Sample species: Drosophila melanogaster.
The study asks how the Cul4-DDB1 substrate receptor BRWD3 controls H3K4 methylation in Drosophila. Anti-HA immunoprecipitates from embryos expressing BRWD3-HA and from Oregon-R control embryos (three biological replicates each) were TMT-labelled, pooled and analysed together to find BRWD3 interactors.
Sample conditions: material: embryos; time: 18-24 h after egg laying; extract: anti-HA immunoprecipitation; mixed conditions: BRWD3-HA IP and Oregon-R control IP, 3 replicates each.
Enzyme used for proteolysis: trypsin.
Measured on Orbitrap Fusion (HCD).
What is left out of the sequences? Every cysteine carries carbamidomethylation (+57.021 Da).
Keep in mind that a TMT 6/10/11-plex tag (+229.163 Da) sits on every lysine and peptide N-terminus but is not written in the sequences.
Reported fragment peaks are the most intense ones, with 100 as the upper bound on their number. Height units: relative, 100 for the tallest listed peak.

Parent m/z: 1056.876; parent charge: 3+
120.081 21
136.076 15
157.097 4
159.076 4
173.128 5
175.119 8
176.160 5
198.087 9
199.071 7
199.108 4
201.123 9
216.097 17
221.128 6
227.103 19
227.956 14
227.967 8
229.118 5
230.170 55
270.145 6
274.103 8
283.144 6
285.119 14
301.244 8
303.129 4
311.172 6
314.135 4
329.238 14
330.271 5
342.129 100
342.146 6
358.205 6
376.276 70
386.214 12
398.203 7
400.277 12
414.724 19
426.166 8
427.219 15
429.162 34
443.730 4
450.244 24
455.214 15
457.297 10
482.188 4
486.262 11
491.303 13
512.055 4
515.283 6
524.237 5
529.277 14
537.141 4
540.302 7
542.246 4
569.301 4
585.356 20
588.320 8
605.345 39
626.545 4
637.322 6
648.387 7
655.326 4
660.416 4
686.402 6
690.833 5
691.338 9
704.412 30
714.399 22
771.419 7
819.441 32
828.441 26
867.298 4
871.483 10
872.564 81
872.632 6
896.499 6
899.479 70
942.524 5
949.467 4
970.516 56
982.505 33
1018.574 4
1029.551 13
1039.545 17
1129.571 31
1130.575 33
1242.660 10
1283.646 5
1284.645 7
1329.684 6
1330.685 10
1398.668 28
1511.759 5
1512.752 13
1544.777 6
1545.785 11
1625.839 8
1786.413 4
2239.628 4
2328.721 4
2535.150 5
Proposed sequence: VAGQEGGAASPEDLLSQSIFYDVNDK
Posterior probability: 99%
Mods: only the fixed ones | Chemical formula: C133[13C]8H220N32[15N]2O48 | Calculated monoisotopic mass: 3167.6028 Da | Intensity explained: 70% | Bonds covered: 22 of 25 | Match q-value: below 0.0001 | Taxon: Drosophila melanogaster | Observed mass: 3167.606 Da
Annotation:
| m/z | ion |
|---|---|
| 342.129 | internal PED |
| 376.276 | y1 |
| 899.479 | b8 |
| 970.516 | b9 |
| 230.170 | cleaved tag |
| 605.345 | y3 |
| 429.162 | internal SPED |
| 1130.575 | y7 M+1 |
| 982.505 | y6 |
| 819.441 | y5 |
| 1129.571 | y7 |
| 704.412 | y4 |
| 1398.668 | b13 |
| 828.441 | b7 |
| 714.399 | b5 |
| 120.081 | immonium F |
| 585.356 | b4 |
| 227.103 | internal PE |
| 1039.545 | b10-18 |
| 216.097 | internal SQ |
| 136.076 | immonium Y |
| 455.214 | internal PEDL |
| 329.238 | b1 |
| 285.119 | internal SQS-18 |
| 491.303 | y2 |
| 400.277 | b2 |
| 1545.785 | y11 M+1 |
| 871.483 | a8 |
| 457.297 | b3 |
| 1242.660 | y8 |
| 1330.685 | y9 M+1 |
| 201.123 | internal LS |
| 198.087 | internal SQ-18 |
| 426.166 | internal FYD |
| 588.320 | y3-17 |
| 301.244 | a1 |
| 771.419 | b6 |
| 1284.645 | b12 M+1 |
| 1329.684 | y9 |
| 1544.777 | y11 |
| 686.402 | y4-18 |
| 1283.646 | b12 |
| 1511.759 | b14 |
| 173.128 | internal LS-28 |
| 942.524 | a9 |
| 229.118 | internal DL |
| 199.108 | internal PE-28 |
| 303.129 | internal SQS |
| 655.326 | internal PEDLLS |
| 159.076 | internal AS |
| 314.135 | internal SPE |